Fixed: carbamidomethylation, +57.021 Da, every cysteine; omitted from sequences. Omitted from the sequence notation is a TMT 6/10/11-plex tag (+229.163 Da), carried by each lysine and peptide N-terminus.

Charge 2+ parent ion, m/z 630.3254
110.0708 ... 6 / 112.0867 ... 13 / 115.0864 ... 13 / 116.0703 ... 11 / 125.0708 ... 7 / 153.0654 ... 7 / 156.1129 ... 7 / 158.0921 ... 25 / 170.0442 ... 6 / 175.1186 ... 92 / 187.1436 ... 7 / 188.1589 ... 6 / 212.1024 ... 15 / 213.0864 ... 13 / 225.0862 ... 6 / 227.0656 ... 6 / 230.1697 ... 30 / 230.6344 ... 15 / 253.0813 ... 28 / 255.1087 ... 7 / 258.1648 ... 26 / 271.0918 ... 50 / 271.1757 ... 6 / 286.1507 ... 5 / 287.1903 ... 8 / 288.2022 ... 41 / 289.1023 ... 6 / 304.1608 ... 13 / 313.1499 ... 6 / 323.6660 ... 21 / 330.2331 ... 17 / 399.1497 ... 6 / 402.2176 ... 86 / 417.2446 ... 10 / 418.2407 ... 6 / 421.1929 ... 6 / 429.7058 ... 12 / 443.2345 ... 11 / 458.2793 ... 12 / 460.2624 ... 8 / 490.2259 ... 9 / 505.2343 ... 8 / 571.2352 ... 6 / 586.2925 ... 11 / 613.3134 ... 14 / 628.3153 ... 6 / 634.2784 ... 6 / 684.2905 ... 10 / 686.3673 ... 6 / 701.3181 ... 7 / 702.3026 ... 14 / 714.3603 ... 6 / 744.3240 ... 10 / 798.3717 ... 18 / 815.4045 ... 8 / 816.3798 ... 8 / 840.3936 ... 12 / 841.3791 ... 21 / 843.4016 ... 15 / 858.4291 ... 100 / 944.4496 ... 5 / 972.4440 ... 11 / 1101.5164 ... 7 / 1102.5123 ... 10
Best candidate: GDPNTEEIR
Assignment confidence: almost certain
Modified residues: only the fixed ones | Elemental formula: C49[13C]4H87N14[15N]O20 | Precursor mass error: +0.5 ppm | Cleavages seen: 7 of 8 | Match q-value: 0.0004 | Species: Homo sapiens | Observed mass: 1258.636 Da
Peak identities: 112.0867 = immonium R-NH3; 158.0921 = y1-NH3; 175.1186 = y1; 212.1024 = internal PN; 213.0864 = internal DP; 230.1697 = tag ion; 271.1757 = y2-NH3; 287.1903 = b1; 288.2022 = y2; 313.1499 = internal PNT; 402.2176 = b2; 417.2446 = y3; 571.2352 = internal PNTEE; 613.3134 = b4; 686.3673 = a5; 714.3603 = b5; 815.4045 = a6; 843.4016 = b6; 858.4291 = y7; 944.4496 = a7; 972.4440 = b7

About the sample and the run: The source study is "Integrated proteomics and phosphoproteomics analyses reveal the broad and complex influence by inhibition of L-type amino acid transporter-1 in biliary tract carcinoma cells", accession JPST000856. Source organism: Homo sapiens. Sample details: strain: KKU-100; material: biliary tract cancer cells; extract: whole proteome. Protein cleavage by trypsin. Measured on Q Exactive.